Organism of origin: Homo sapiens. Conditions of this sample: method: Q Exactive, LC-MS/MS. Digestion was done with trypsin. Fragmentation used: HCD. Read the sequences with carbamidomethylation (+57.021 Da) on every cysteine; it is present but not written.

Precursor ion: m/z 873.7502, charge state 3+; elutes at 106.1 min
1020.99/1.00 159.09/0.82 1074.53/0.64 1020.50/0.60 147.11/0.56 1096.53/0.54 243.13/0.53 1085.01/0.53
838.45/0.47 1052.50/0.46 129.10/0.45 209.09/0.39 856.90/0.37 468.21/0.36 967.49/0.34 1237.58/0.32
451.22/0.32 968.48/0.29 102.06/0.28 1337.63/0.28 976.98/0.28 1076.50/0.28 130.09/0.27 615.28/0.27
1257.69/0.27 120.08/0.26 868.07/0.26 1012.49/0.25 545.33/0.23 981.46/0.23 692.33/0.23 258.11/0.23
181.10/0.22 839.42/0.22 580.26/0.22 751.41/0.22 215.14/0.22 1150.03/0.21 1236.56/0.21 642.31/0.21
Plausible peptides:
  [-17.0265]-QPLEESASRAPSTWEESGLRYDK 99%
Calculated mass: 2618.2249 Da
Backbone bonds with an ion: 13 of 22
Protein match: rRNA methyltransferase 3, mitochondrial (MRM3, Q9HC36)
Protein positions: 74-96
Organism: Homo sapiens
Observed mass: 2618.229 Da
Assignments:
- Imm-E, 102.06
- y1-H2O, 129.10
- y1-NH3, 130.09
- y1, 147.11
- Imm-W, 159.09
- a2, 181.10
- b2, 209.09
- int LE-CO, 215.14
- int LE, 243.13
- b4, 451.22
- b5, 580.26
- y11++, 692.33
- y6, 751.41
- y7, 838.45
- precursor-NH3+++, 868.07
- y8, 967.49
- y17-NH3++, 968.48
- y17++, 976.98
- b9, 981.46
- y18++, 1020.50
- y18++ M+1, 1020.99
- b10, 1052.50
- y19-NH3++, 1076.50
- y19++, 1085.01
- y9, 1096.53
- b13, 1337.63